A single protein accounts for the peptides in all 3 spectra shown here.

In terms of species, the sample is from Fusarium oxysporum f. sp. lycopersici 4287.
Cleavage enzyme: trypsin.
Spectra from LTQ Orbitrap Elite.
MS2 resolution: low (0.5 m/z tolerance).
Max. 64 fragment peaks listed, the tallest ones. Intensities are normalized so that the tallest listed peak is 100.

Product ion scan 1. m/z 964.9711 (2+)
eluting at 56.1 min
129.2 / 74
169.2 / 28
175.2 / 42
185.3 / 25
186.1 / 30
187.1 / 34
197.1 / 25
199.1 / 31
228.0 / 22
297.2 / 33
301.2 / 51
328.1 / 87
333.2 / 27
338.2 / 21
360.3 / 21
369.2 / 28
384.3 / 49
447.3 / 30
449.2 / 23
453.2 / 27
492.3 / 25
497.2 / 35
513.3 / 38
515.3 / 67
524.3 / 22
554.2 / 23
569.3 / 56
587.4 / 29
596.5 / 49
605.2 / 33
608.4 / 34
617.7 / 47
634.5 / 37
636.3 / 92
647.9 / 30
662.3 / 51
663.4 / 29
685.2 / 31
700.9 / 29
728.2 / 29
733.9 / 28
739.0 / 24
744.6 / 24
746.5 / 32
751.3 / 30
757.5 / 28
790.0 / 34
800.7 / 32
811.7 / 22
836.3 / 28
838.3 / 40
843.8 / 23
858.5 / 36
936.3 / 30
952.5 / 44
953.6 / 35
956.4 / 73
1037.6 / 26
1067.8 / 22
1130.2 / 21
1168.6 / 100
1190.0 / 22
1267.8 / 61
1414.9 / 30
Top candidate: KGDTLFVTDNSDGQLYR
Chance of being right: 99%
Interpreted peaks:
129.2 / 74 (unknown)
169.2 / 28 (b2-NH3+)
175.2 / 42 (y1+)
185.3 / 25 (unknown)
186.1 / 30 (b2+)
187.1 / 34 (unknown)
197.1 / 25 (unknown)
199.1 / 31 (unknown)
228.0 / 22 (unknown)
297.2 / 33 (unknown)
301.2 / 51 (b3+)
328.1 / 87 (unknown)
333.2 / 27 (unknown)
338.2 / 21 (y2+)
360.3 / 21 (unknown)
369.2 / 28 (unknown)
384.3 / 49 (b4-H2O+)
447.3 / 30 (unknown)
449.2 / 23 (unknown)
453.2 / 27 (unknown)
492.3 / 25 (unknown)
497.2 / 35 (b5-H2O+)
513.3 / 38 (unknown)
515.3 / 67 (b5+)
524.3 / 22 (unknown)
554.2 / 23 (unknown)
569.3 / 56 (unknown)
587.4 / 29 (unknown)
596.5 / 49 (unknown)
605.2 / 33 (unknown)
608.4 / 34 (unknown)
617.7 / 47 (unknown)
634.5 / 37 (y11++)
636.3 / 92 (y5+)
647.9 / 30 (unknown)
662.3 / 51 (b6+)
663.4 / 29 (b6+ iso1)
685.2 / 31 (unknown)
700.9 / 29 (unknown)
728.2 / 29 (unknown)
733.9 / 28 (unknown)
739.0 / 24 (unknown)
744.6 / 24 (b7-NH3+)
746.5 / 32 (unknown)
751.3 / 30 (y6+)
757.5 / 28 (unknown)
790.0 / 34 (unknown)
800.7 / 32 (unknown)
811.7 / 22 (unknown)
836.3 / 28 (unknown)
838.3 / 40 (y7+)
843.8 / 23 (unknown)
858.5 / 36 (unknown)
936.3 / 30 (unknown)
952.5 / 44 (y8+)
953.6 / 35 (unknown)
956.4 / 73 (prec-H2O++)
1037.6 / 26 (unknown)
1067.8 / 22 (unknown)
1130.2 / 21 (unknown)
1168.6 / 100 (y10+)
1190.0 / 22 (unknown)
1267.8 / 61 (y11+)
1414.9 / 30 (y12+)

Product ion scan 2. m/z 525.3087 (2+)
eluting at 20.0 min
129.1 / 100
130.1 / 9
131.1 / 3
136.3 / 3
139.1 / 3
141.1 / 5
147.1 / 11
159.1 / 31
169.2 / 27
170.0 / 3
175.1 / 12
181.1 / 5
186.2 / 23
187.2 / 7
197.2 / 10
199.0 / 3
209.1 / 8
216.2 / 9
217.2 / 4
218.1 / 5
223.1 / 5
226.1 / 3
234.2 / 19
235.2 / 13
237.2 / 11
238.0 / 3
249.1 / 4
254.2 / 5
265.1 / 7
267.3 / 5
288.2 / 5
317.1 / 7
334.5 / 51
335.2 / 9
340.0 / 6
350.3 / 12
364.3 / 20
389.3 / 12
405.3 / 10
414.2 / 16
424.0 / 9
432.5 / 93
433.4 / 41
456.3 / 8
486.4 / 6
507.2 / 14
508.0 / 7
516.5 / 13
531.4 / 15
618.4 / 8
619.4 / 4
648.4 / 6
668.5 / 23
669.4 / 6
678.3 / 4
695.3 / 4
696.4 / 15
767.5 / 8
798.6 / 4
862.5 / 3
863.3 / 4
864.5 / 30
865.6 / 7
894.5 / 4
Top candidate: GKPVHVPTSK
Chance of being right: 99%
Interpreted peaks:
129.1 / 100 (y1-H2O+)
130.1 / 9 (unknown)
131.1 / 3 (unknown)
136.3 / 3 (unknown)
139.1 / 3 (unknown)
141.1 / 5 (unknown)
147.1 / 11 (y1+)
159.1 / 31 (unknown)
169.2 / 27 (b2-NH3+)
170.0 / 3 (unknown)
175.1 / 12 (unknown)
181.1 / 5 (unknown)
186.2 / 23 (b2+)
187.2 / 7 (unknown)
197.2 / 10 (unknown)
199.0 / 3 (unknown)
209.1 / 8 (unknown)
216.2 / 9 (y2-H2O+)
217.2 / 4 (unknown)
218.1 / 5 (unknown)
223.1 / 5 (unknown)
226.1 / 3 (unknown)
234.2 / 19 (y2+)
235.2 / 13 (unknown)
237.2 / 11 (unknown)
238.0 / 3 (unknown)
249.1 / 4 (unknown)
254.2 / 5 (unknown)
265.1 / 7 (unknown)
267.3 / 5 (unknown)
288.2 / 5 (unknown)
317.1 / 7 (unknown)
334.5 / 51 (y6++)
335.2 / 9 (y3+)
340.0 / 6 (unknown)
350.3 / 12 (unknown)
364.3 / 20 (b4-H2O+)
389.3 / 12 (unknown)
405.3 / 10 (unknown)
414.2 / 16 (y4-H2O+)
424.0 / 9 (unknown)
432.5 / 93 (y4+)
433.4 / 41 (unknown)
456.3 / 8 (unknown)
486.4 / 6 (unknown)
507.2 / 14 (unknown)
508.0 / 7 (unknown)
516.5 / 13 (prec-H2O++)
531.4 / 15 (y5+)
618.4 / 8 (b6+)
619.4 / 4 (b6+ iso1)
648.4 / 6 (unknown)
668.5 / 23 (y6+)
669.4 / 6 (y6+ iso1)
678.3 / 4 (unknown)
695.3 / 4 (unknown)
696.4 / 15 (unknown)
767.5 / 8 (y7+)
798.6 / 4 (b8-H2O+)
862.5 / 3 (unknown)
863.3 / 4 (unknown)
864.5 / 30 (y8+)
865.6 / 7 (y8+ iso1)
894.5 / 4 (unknown)

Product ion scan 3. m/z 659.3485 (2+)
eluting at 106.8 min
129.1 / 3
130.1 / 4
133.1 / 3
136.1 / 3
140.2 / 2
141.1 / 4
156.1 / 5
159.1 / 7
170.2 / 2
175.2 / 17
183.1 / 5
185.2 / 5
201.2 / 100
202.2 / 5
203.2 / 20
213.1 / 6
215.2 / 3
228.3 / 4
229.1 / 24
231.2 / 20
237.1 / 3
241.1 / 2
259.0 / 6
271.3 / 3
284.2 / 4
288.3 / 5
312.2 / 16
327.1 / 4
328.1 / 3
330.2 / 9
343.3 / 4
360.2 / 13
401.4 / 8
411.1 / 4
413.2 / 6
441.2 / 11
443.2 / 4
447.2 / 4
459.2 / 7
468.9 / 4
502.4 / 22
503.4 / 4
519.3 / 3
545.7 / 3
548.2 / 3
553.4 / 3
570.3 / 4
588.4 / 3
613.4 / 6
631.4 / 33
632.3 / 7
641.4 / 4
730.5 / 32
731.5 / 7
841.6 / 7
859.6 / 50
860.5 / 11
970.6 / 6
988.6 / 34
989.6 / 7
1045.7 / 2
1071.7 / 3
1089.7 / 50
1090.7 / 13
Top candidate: DITEEVETLLR
Chance of being right: 99%
Interpreted peaks:
129.1 / 3 (unknown)
130.1 / 4 (unknown)
133.1 / 3 (unknown)
136.1 / 3 (unknown)
140.2 / 2 (unknown)
141.1 / 4 (unknown)
156.1 / 5 (unknown)
159.1 / 7 (unknown)
170.2 / 2 (unknown)
175.2 / 17 (y1+)
183.1 / 5 (unknown)
185.2 / 5 (unknown)
201.2 / 100 (a2+)
202.2 / 5 (unknown)
203.2 / 20 (unknown)
213.1 / 6 (unknown)
215.2 / 3 (unknown)
228.3 / 4 (unknown)
229.1 / 24 (b2+)
231.2 / 20 (unknown)
237.1 / 3 (unknown)
241.1 / 2 (unknown)
259.0 / 6 (unknown)
271.3 / 3 (y2-NH3+)
284.2 / 4 (unknown)
288.3 / 5 (y2+)
312.2 / 16 (b3-H2O+)
327.1 / 4 (unknown)
328.1 / 3 (unknown)
330.2 / 9 (b3+)
343.3 / 4 (unknown)
360.2 / 13 (unknown)
401.4 / 8 (y3+)
411.1 / 4 (unknown)
413.2 / 6 (unknown)
441.2 / 11 (b4-H2O+)
443.2 / 4 (unknown)
447.2 / 4 (unknown)
459.2 / 7 (b4+)
468.9 / 4 (unknown)
502.4 / 22 (y4+)
503.4 / 4 (y4+ iso1)
519.3 / 3 (unknown)
545.7 / 3 (unknown)
548.2 / 3 (unknown)
553.4 / 3 (unknown)
570.3 / 4 (b5-H2O+)
588.4 / 3 (b5+)
613.4 / 6 (y5-H2O+)
631.4 / 33 (y5+)
632.3 / 7 (y5+ iso1)
641.4 / 4 (unknown)
730.5 / 32 (y6+)
731.5 / 7 (y6+ iso1)
841.6 / 7 (y7-H2O+)
859.6 / 50 (y7+)
860.5 / 11 (y7+ iso1)
970.6 / 6 (y8-H2O+)
988.6 / 34 (y8+)
989.6 / 7 (y8+ iso1)
1045.7 / 2 (unknown)
1071.7 / 3 (y9-H2O+)
1089.7 / 50 (y9+)
1090.7 / 13 (y9+ iso1)

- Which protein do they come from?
  Trichothecene biosynthesis protein (FOXG_10792, A0A0J9VIP8).

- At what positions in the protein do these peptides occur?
  KGDTLFVTDNSDGQLYR (205-221), GKPVHVPTSK (229-238), DITEEVETLLR (336-346).

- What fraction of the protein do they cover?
  The protein has 347 residues and they cover 38 of them (11%).